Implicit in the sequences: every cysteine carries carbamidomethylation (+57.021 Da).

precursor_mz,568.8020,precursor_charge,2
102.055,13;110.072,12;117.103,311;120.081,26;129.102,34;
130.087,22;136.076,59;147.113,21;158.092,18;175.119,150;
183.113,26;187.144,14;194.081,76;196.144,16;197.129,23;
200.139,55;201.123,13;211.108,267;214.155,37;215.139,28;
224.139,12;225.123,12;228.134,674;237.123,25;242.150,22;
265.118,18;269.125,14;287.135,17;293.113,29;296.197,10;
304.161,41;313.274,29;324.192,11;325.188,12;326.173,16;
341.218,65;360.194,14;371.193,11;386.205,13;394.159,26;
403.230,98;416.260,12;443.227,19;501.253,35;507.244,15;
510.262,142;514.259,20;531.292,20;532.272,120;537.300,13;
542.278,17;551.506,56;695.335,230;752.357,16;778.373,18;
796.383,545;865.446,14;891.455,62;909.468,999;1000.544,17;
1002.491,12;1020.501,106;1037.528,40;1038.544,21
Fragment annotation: 909.47: y7 | 228.13: b2 | 796.38: y6 | 211.11: b2-17 | 695.34: y5 | 175.12: y1 | 510.26: y8-18^2 | 532.27: y4 | 1020.50: y8-17 | 403.23: y3 | 341.22: b3 | 891.46: y7-18 | 136.08: imm(Y) | 200.14: a2 | 304.16: y2 | 1037.53: y8 | 214.16: int(QL-28) | 293.11: int(YE) | 215.14: int(LT) | 394.16: int(TYE) | 237.12: int(TY-28) | 197.13: int(LT-18) | 242.15: int(QL) | 514.26: y4-18 | 158.09: y1-17 | 265.12: int(TY) | 778.37: y6-18 | 287.14: y2-17 | 507.24: int(LTYE) | 187.14: int(LT-28) | 386.21: y3-17 | 102.06: imm(E) | 324.19: b3-17
Call: VQLTYEVER
Probability correct: 99%
Modifications: none
Calculated mass: 1135.5873 Da
Share of listed intensity explained: 81%
Cleavages seen: 8 of 8
Protein: Type VI secretion system contractile sheath small subunit (C7S16_4036, A0AAW9CZY1)
Protein positions: 19-27
Protein's organism: Burkholderia thailandensis
Measured neutral mass: 1135.589 Da

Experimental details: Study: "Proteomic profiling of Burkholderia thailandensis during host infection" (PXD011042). The study's record names Homo sapiens and Burkholderia thailandensis. Sample details: extract: total lysate (input); fraction: gel band 9. Enzymatic digestion was performed using trypsin. Spectra from Q Exactive.